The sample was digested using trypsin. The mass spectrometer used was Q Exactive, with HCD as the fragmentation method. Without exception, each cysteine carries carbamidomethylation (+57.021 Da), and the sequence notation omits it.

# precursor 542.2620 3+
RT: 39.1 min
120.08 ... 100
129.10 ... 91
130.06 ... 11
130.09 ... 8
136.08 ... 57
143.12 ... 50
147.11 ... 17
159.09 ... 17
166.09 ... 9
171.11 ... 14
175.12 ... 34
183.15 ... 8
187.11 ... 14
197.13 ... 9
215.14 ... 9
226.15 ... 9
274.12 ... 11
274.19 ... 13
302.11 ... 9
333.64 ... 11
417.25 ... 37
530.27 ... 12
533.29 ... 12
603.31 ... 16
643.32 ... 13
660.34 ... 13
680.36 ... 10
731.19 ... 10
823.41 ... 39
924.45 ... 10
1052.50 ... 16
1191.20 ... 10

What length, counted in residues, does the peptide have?
13 amino acid residues.

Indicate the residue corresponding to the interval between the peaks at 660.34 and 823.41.
The difference is 163.07, which corresponds to tyrosine (Y), residue mass 163.06.

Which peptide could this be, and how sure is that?
VADWTGATYQDK[GG]R
Confidence: 99%

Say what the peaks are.
136.08 imm Y, 143.12 a2+, 823.41 y5+, 417.25 y2+, 175.12 y1+, 159.09 imm W, 1052.50 y8+, 171.11 b2+, 660.34 y4+, 643.32 y4-NH3+, 274.12 int(DW-CO), 924.45 y6+, 302.11 int(DW)

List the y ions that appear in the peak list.
y1, y2, y4, y5, y6 and y8.

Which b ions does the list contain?
b2.